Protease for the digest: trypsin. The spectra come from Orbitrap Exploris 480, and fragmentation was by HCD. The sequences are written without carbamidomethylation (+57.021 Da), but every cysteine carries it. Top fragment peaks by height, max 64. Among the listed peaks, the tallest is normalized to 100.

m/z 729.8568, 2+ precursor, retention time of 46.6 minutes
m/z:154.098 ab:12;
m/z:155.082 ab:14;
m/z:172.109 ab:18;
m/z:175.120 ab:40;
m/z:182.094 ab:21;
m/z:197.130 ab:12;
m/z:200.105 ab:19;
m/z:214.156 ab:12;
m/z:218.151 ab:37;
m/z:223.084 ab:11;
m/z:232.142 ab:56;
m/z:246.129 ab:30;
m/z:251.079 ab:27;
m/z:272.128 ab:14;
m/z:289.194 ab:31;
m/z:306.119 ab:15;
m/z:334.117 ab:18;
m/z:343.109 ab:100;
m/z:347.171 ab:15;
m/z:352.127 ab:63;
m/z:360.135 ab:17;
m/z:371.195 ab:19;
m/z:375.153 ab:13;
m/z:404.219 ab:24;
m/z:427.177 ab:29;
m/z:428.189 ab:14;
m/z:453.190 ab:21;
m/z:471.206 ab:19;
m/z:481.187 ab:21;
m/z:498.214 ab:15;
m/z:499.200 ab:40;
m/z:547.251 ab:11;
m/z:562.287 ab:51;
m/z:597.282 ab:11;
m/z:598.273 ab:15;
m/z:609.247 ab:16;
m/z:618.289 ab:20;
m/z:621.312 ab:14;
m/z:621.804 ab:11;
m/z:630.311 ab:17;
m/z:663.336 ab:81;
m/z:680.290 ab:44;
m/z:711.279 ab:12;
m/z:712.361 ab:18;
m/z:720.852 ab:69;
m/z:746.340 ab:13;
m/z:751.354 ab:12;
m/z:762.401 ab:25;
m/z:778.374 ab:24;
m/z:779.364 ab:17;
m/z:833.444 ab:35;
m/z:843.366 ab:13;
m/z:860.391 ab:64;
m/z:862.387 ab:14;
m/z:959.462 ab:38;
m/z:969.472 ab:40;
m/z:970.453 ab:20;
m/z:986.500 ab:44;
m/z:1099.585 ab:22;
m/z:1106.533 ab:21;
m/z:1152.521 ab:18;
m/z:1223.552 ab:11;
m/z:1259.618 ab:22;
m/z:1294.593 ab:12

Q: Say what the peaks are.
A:
* 218.15 = y(2)
* 404.22 = y(4)
* 562.29 = y(6)
* 663.34 = y(7)
* 762.40 = y(8)
* 833.44 = y(9)
* 986.50 = y(10)
* 1099.59 = y(11)
* 1259.62 = y(12)
* 630.31 = y(12)^2
* 200.11 = b(2)
* 360.14 = b(3)
* 969.47 = y(10)-NH3
* 621.31 = y(12)-H2O^2
* 621.80 = y(12)-NH3^2
* 182.09 = b(2)-H2O
* 343.11 = b(3)-NH3
* 609.25 = b(5)-NH3
* 680.29 = b(6)-NH3
* 778.37 = b(7)-H2O
* 779.36 = b(7)-NH3
* 1152.52 = b(11)-H2O
* 1223.55 = b(12)-H2O
* 1294.59 = b(13)-H2O
* 172.11 = a(2)
* 720.85 = parent-H2O^2
* 375.15 = int TGTD
* 427.18 = int CIH(+15.99)
* 498.21 = int ACIH(+15.99)

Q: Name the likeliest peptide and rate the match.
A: QACIH(+15.99)AVTGTDAAK 0.90